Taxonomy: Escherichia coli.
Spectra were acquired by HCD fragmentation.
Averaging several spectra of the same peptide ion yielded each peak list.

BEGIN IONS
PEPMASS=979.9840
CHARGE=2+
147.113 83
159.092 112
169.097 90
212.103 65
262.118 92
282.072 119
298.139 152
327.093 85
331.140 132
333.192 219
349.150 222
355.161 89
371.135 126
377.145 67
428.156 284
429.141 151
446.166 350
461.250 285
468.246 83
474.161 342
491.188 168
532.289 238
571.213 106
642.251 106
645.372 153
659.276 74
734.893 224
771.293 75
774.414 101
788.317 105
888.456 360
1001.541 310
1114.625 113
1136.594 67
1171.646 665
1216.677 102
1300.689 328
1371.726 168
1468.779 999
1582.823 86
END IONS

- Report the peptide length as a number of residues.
  Length: 19 residues.

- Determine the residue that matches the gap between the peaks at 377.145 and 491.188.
  The residue mass of asparagine (N) is 114.043, which matches the gap of 114.043.

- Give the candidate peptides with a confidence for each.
  GN(+0.98)GFNPAEGLINELAGAWK (confident)

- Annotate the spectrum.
  1468.779 y14, 1171.646 y11, 888.456 y8, 474.161 b5-NH3, 1300.689 y12, 1001.541 y9, 461.250 y4, 532.289 y5, 734.893 y14++, 349.150 a4, 333.192 y2, 491.188 b5, 1371.726 y13, 645.372 y6, 298.139 int(PAE), 1114.625 y10, 159.092 W immonium, 571.213 b6-NH3, 642.251 b7-NH3, 788.317 b8, 774.414 y7, 262.118 int(FN), 169.097 int(PA), 355.161 int(PAEG), 1582.823 y15, 147.113 y1, 468.246 int(PAEGL), 771.293 b8-NH3, 659.276 b7, 377.145 b4, 212.103 int(NP)

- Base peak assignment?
  Ion: y14. m/z: 1468.779. Corresponds to the last 14 residues (PAEGLINELAGAWK), charge 1+.